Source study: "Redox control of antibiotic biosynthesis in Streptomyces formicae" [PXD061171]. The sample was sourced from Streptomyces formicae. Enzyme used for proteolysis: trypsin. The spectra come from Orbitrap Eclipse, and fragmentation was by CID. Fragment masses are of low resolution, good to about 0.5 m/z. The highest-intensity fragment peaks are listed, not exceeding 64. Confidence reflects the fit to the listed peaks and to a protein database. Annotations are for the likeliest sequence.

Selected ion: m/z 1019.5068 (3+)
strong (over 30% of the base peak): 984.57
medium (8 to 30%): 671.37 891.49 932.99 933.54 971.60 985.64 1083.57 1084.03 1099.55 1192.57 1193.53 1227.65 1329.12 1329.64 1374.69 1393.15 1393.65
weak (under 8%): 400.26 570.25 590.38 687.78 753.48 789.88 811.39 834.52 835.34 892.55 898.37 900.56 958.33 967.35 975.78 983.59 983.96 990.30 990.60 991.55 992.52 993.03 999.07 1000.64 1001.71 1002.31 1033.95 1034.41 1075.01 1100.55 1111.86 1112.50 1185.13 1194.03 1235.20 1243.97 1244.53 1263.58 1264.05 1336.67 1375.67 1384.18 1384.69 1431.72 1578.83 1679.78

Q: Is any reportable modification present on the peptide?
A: Yes, this peptide carries a TMTpro tag on the N-terminus.

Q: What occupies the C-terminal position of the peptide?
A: Arginine, written R.

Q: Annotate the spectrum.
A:
| m/z | ion |
|---|---|
| 400.26 | y3 +QPR |
| 570.25 | y5 +GL |
| 671.37 | y6 +T |
| 834.52 | y7 +Y |
| 891.49 | y8 +G |
| 990.60 | y9 +V |
| 1192.57 | y11 +SD |
| 590.38 | b3 +(tmtpro)-DGI |
| 753.48 | b4 +Y |
| 900.56 | b5 +F |
| 971.60 | b6 +A |
| 1099.55 | b7 +Q |
| 1227.65 | b8 +Q |
| 1374.69 | b9 +F |
| 1431.72 | b10 +G |
| 1578.83 | b11 +F |
| 1679.78 | b12 +T |
| 932.99 | b14++ +NA |
| 1083.57 | b17++ +SDV |
| 1329.64 | b22++ |
| 1393.65 | b23++ +Q |
| 1235.20 | b20-H2O++ |
| 1384.18 | b23-H2O++ |
| 835.34 | y7 iso1 |
| 892.55 | y8 iso1 |
| 991.55 | y9 iso1 |
| 1100.55 | b7 iso1 |
| 1193.53 | y11 iso1 |
| 1375.67 | b9 iso1 |

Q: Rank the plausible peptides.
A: (tmtpro)-DGIYFAQQFGFTNASDVGYTGLQPR
ID confidence: 99%
Not ruled out: n/a

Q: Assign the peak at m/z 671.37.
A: The identity of the m/z 671.37 peak is y6: the last 6 residues (TGLQPR), charge 1+.

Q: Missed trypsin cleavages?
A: It has none.

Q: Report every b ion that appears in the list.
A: b3, b4, b5, b6, b7, b8, b9, b10, b11, b12, b14, b17, b22 and b23.